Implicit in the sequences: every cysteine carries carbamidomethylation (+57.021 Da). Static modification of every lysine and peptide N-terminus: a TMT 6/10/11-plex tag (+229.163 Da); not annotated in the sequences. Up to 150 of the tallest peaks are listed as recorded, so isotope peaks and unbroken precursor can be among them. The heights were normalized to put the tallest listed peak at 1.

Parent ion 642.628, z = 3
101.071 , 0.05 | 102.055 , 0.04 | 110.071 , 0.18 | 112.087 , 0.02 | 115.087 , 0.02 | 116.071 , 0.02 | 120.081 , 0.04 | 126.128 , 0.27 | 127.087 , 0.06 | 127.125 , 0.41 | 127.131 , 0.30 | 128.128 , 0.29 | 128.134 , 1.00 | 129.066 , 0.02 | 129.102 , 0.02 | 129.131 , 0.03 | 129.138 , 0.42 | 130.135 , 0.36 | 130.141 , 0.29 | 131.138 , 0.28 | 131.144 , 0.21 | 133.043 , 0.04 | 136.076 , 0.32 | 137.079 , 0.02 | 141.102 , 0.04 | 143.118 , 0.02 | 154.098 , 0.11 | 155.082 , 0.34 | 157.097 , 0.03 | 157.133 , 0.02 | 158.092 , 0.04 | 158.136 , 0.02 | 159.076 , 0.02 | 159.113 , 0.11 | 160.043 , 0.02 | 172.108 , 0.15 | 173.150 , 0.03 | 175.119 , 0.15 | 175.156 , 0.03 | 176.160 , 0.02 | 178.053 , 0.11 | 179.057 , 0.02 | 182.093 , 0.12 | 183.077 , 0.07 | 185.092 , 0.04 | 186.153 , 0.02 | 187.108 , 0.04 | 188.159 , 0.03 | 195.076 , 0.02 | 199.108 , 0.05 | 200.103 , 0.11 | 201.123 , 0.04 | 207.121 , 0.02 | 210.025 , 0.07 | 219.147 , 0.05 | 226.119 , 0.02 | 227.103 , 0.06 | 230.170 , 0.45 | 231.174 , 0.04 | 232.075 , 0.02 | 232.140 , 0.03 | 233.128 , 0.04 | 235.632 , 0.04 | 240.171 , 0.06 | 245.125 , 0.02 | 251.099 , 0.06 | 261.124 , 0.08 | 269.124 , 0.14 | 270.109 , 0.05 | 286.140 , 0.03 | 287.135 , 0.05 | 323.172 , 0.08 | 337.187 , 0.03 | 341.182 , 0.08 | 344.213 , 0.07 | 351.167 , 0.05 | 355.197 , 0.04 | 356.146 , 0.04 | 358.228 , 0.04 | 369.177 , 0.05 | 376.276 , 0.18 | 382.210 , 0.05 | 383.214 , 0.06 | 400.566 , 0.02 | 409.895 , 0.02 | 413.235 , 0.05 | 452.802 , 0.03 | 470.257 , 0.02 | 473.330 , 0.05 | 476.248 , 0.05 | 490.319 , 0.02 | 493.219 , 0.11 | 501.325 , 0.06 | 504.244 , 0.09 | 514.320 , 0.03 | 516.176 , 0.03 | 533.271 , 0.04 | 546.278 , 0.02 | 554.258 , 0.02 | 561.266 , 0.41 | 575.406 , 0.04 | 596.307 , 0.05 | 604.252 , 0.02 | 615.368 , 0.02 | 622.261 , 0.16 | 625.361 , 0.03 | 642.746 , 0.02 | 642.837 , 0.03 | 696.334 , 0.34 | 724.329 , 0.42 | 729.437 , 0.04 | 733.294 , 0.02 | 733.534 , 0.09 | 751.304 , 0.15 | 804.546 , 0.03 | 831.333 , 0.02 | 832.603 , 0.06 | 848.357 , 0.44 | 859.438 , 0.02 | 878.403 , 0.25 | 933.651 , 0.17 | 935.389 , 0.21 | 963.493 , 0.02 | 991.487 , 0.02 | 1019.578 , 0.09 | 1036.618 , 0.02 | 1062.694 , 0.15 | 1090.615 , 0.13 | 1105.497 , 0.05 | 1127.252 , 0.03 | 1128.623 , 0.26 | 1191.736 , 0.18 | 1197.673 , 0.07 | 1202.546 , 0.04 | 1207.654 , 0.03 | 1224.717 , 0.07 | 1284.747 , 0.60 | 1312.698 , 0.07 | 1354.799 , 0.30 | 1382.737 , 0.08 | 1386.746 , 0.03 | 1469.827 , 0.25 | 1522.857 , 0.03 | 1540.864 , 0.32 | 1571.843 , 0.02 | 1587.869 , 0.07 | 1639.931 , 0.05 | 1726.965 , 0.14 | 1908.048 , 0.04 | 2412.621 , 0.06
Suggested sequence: NCGYPGISPEECASR
Assignment confidence: firm
Modified residues: only the fixed ones
Calculated mass: 1924.8610 Da
Intensity explained: 52%
Backbone bonds with an ion: 12 of 14
Protein match: Trefoil factor 2 (TFF2, Q03403)
Position in protein: 90-104
Taxon: Homo sapiens
Precursor neutral mass: 1924.862 Da
Order not shown by the fragments: C12-S14
Peak identities:
tag reporter	128.13
whole tag	230.17
y7	848.36
tag reporter	129.14
b4	724.33
tag reporter	127.13
b3	561.27
tag reporter	130.14
a4	696.33
Y immonium	136.08
tag reporter	127.13
tag reporter	128.13
tag reporter	130.14
tag reporter	131.14
tag reporter	126.13
b6	878.40
y8	935.39
tag reporter	131.14
y5	622.26
y6	751.30
y1	175.12
y4	493.22
b2	504.24
b1	344.21
a2	476.25
y10	1105.50
a3	533.27
internal PGIS	355.20
y11	1202.55
C(cam) immonium	133.04
E immonium	102.06
whole tag M+1	231.17
internal PEE	356.15
y1-17	158.09
tag reporter	129.13
internal PEEC	516.18
Y immonium M+1	137.08
y2-17	245.13
a7	963.49
R-17 immonium	112.09
y6-18	733.29
y7-17	831.33
b7	991.49
y5-18	604.25

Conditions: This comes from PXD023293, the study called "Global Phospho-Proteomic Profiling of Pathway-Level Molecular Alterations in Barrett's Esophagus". Organism: Homo sapiens. Experimental condition: material: esophageal biopsy; multiplexed: Barrett's esophagus, paired adjacent normal and non-Barrett's control biopsies. The protease used was trypsin. MS instrument: Q Exactive HF-X. Charge deconvolution was applied to those fragments whose charge was readable.